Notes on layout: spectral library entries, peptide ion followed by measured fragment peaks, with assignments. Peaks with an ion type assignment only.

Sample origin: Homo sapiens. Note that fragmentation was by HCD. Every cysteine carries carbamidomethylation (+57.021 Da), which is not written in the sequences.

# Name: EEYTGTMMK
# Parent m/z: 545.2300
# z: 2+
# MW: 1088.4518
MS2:
129.10 [15] "y1-H2O"
130.09 [8] "y1-NH3"
136.08 [100] "Imm-Y"
147.11 [18] "y1"
159.08 [3] "internal TG"
231.10 [24] "a2"
237.12 [16] "internal YT-CO"
241.08 [19] "b2-H2O"
247.11 [3] "internal YT-H2O"
259.09 [18] "b2"
260.12 [2] "internal TGT"
265.12 [14] "internal YT"
272.10 [7] "internal GTM-H2O"
278.15 [22] "y2"
290.11 [6] "internal GTM"
404.14 [9] "b3-H2O"
407.18 [3] "y7-H2O^2+"
409.19 [14] "y3"
416.19 [2] "y7^2+"
505.19 [11] "b4-H2O"
510.24 [10] "y4"
549.25 [11] "y5-H2O"
567.26 [79] "y5"
650.30 [10] "y6-H2O"
668.31 [75] "y6"
813.36 [7] "y7-H2O"
831.37 [50] "y7"
//
Confidence in the match: 99%

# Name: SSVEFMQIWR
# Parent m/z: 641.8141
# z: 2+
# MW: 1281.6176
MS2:
120.08 [6] "Imm-F"
147.08 [7] "a2"
157.06 [3] "b2-H2O"
158.09 [2] "y1-NH3"
159.09 [1] "Imm-W"
159.11 [5] "internal SV-CO"
175.07 [12] "b2"
175.12 [26] "y1"
187.11 [3] "internal SV"
201.12 [10] "internal VE-CO"
229.12 [21] "internal VE"
246.14 [1] "a3"
249.12 [3] "internal EF-CO"
256.13 [41] "b3-H2O"
260.11 [2] "internal MQ"
274.14 [9] "b3"
277.12 [3] "internal EF"
316.15 [1] "internal SVE"
344.17 [4] "y2-NH3"
361.20 [28] "y2"
367.20 [2] "y5^2+"
375.18 [4] "a4"
376.18 [6] "internal VEF"
385.17 [5] "b4-H2O"
403.18 [11] "b4"
407.17 [3] "internal FMQ"
457.25 [3] "y3-NH3"
474.28 [18] "y3"
522.26 [1] "a5"
532.24 [4] "b5-H2O"
550.25 [3] "b5"
584.33 [1] "y4-H2O"
585.31 [5] "y4-NH3"
602.34 [32] "y4"
681.29 [1] "b6"
733.38 [56] "y5"
863.42 [2] "y6-NH3"
880.45 [100] "y6"
991.49 [9] "y7-H2O"
1009.49 [94] "y7"
1108.56 [15] "y8"
//
Confidence in the match: 99%

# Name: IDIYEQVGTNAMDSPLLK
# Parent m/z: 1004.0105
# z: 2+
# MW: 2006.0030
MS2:
201.12 [8] "a2"
211.14 [4] "internal PL"
228.13 [9] "internal QV"
229.12 [7] "b2"
249.16 [5] "internal IY-CO"
258.11 [4] "internal EQ"
260.20 [7] "y2"
277.15 [6] "internal IY"
293.11 [21] "internal YE"
342.20 [16] "b3"
470.33 [30] "y4"
521.23 [10] "internal DIYE"
557.37 [27] "y5"
634.31 [5] "b5"
672.39 [9] "y6"
762.37 [6] "b6"
803.44 [7] "y7"
874.48 [16] "y8"
988.52 [9] "y9"
1089.56 [9] "y10"
1128.56 [8] "y11-H2O"
1146.58 [100] "y11"
1245.67 [29] "y12"
1356.69 [8] "y13-NH3"
1373.70 [10] "y13"
1502.74 [21] "y14"
//
Confidence in the match: 99%